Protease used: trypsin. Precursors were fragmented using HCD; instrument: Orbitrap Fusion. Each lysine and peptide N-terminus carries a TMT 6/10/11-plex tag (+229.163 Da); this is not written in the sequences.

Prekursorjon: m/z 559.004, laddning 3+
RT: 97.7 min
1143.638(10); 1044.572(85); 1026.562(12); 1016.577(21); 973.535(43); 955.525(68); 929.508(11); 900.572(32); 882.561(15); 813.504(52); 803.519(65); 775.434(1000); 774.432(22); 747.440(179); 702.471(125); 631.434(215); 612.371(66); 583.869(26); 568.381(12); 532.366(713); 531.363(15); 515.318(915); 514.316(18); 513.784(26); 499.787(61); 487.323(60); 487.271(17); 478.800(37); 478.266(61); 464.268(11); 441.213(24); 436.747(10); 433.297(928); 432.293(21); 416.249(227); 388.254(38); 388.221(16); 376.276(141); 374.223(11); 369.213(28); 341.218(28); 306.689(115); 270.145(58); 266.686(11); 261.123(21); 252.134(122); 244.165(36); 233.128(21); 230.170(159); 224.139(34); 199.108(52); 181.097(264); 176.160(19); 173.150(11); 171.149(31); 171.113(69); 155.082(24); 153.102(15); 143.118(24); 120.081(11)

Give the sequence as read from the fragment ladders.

The precursor is at m/z 559.004, its charge is 3+, and its neutral mass is 1673.990 Da.

From a start of water plus a proton (19.018), the y ions read from the C-terminal end:
y1 376.276: +357.258 = K(+229.16)
y2 433.297: +57.021 = G
y3 532.366: +99.069 = V
y4 631.434: +99.068 = V
y5 702.471: +71.037 = A
y6 803.519: +101.048 = T
y7 900.572: +97.053 = P
The last y ion falls 774.43 short of MH+, which corresponds to an unassigned stretch

The b series goes from the N-terminus, and its starting value is a proton (1.007):
b1 416.249: +415.242 = W with the terminal +229.16
b2 515.318: +99.069 = V
b3 612.371: +97.053 = P
b4 775.434: +163.063 = Y
b6 973.535: +198.101 = a gap, perhaps P + T
b7 1044.572: +71.037 = A
b8 1143.638: +99.066 = V
The last b ion falls 513.35 short of MH+ minus water, which corresponds to a gap, perhaps K(+229.16) + R

Calculated mass 1673.991 Da; matched peptide WVPYPTAVVGK.

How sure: secure, 99%
Assignments: 775.434 [b4]; 433.297 [y2]; 515.318 [b2]; 532.366 [y3]; 181.097 [internal-PT-H2O]; 416.249 [b1]; 631.434 [y4]; 747.440 [a4]; 230.170 [intact tag]; 376.276 [y1]; 702.471 [y5]; 252.134 [internal-PTA-H2O]; 1044.572 [b7]; 171.113 [internal-AV]; 955.525 [b6-H2O]; 612.371 [b3]; 803.519 [y6]; 487.323 [a2]; 270.145 [internal-PTA]; 199.108 [internal-PT]; 973.535 [b6]; 388.254 [a1]; 900.572 [y7]; 369.213 [internal-PTAV]; 143.118 [internal-AV-CO]; 233.128 [internal-PY-CO]; 261.123 [internal-PY]; 1016.577 [a7]; 882.561 [y7-H2O]; 1026.562 [b7-H2O]; 266.686 [y3²⁺]; 1143.638 [b8]